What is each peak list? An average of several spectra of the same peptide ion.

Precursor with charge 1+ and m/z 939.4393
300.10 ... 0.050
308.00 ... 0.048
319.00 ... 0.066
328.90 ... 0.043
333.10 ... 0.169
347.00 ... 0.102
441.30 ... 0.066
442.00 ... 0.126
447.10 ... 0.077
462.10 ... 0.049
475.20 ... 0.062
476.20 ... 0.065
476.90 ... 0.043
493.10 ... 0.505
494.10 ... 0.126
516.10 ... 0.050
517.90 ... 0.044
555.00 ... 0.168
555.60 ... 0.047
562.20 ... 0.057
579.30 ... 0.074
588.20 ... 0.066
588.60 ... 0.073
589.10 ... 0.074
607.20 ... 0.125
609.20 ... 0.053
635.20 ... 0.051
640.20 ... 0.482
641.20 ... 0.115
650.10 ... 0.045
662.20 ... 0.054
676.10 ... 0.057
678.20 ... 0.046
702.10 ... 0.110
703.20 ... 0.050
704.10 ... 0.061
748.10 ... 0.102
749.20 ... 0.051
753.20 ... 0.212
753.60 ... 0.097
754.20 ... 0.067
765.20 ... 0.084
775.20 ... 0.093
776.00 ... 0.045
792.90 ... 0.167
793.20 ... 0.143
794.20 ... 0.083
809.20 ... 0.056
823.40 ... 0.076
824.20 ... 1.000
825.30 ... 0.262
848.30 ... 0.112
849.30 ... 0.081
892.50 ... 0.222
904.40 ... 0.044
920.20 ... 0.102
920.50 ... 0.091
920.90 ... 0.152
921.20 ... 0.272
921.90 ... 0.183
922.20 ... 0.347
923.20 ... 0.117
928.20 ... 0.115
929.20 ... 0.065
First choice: DALFC(+57.02)WK (confident)
Elemental formula: C44H62N10O11S
Bond coverage: 6 of 6
Protein: Bifunctional purine biosynthesis protein PurH (purH, P15639)
Position in protein: 416-422
Stretches of unproven order: none
Identified fragments: y2 at 333.10; y3 at 493.10; y4 at 640.20; y5 at 753.20; y6 at 824.20; b5 at 607.20; b6 at 793.20; b5-H2O at 589.10; b6-H2O at 775.20; a6 at 765.20; parent-NH3 at 922.20; y3 13C at 494.10; y4 13C at 641.20; b6 13C at 794.20; y6 13C at 825.30

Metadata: Sample: Escherichia coli. Acquired with CID fragmentation. Expect fragment mass errors of up to 0.5 m/z.